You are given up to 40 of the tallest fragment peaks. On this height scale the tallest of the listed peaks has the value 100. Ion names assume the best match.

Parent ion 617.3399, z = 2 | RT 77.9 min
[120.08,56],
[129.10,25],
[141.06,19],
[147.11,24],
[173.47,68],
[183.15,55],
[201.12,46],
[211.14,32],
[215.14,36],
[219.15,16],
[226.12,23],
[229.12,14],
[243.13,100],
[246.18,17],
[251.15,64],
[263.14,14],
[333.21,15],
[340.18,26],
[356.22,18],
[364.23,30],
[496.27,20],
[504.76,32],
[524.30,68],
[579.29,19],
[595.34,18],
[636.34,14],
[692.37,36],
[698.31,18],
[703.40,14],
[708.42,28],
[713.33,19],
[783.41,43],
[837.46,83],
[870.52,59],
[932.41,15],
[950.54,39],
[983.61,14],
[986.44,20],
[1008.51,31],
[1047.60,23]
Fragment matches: y1 +K (147.11); y2 +V (246.18); y3 +S (333.21); y4 +Y (496.27); y5 +V (595.34); y6 +I (708.42); y7 +E (837.46); y8 +L (950.54); y9 +P (1047.60); y9^2+ (524.30); y1-H2O (129.10); int(PLE) (340.18); int(LEI) (356.22)
Assignment: ADPLEIVYSVK
Reliability: 0.99
Modifications: none
Formula: C57H92N12O18
Calculated mass: 1232.6653 Da
Matched intensity: 31%
Bonds covered: 9 of 10
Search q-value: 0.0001
From protein: Sodium/potassium-transporting ATPase subunit beta-2 (ROHU_031874, A0A498LKT7)
Location: 79-89
Species: Labeo rohita
Precursor neutral mass: 1232.665 Da

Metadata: Sample: Labeo rohita. The sample: material: intestine tissue; treatment: vehicle (PBS injection); time: 48 hours post infection. Digested with trypsin. The measurements used Orbitrap Fusion as the mass spectrometer and HCD for fragmentation.